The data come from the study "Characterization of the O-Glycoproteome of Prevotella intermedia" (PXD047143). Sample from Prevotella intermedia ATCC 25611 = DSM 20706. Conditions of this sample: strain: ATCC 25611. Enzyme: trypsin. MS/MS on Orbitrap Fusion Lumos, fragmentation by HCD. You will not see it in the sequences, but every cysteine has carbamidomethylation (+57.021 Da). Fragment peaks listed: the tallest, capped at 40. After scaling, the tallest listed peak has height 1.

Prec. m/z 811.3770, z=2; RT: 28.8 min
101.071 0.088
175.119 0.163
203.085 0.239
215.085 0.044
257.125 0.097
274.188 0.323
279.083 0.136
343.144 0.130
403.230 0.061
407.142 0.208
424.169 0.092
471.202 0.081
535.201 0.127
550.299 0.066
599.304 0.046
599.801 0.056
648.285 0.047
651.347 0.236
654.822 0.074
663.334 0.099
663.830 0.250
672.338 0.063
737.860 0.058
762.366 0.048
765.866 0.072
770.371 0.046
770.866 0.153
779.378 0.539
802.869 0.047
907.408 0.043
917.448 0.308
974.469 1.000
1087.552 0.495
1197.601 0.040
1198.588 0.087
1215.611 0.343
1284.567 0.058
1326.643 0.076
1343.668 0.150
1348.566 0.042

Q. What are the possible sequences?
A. M[Oxidation]MQQLGHETFEVR
Match confidence: strong
Lower-ranked matches: MM[Oxidation]QQLGHETFEVR (very weak)

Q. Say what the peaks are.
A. 101.071: immonium Q, 175.119: y1, 215.085: b2-CH4SO, 257.125: internal QQ, 274.188: y2, 279.083: b2, 343.144: b3-CH4SO, 403.230: y3, 407.142: b3, 471.202: b4-CH4SO, 535.201: b4, 550.299: y4, 599.304: y10-H2O²⁺, 599.801: y10-NH3²⁺, 648.285: b5, 651.347: y5, 663.334: y11-H2O²⁺, 663.830: y11-NH3²⁺, 672.338: y11²⁺, 737.860: y12²⁺, 779.378: prec-CH4SO²⁺, 802.869: prec-NH3²⁺, 907.408: b8-CH4SO, 917.448: y7, 974.469: y8, 1087.552: y9, 1197.601: y10-H2O, 1198.588: y10-NH3, 1215.611: y10, 1284.567: b11-CH4SO, 1326.643: y11-NH3, 1343.668: y11, 1348.566: b11

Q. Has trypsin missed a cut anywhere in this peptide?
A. No, none.

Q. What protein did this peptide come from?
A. Pyridoxal 5'-phosphate synthase subunit PdxT (pdxT, A0A2D3L6E1), residues 18 to 30.

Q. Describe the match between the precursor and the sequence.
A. We calculate m/z 811.3767, so the error is +0.4 ppm.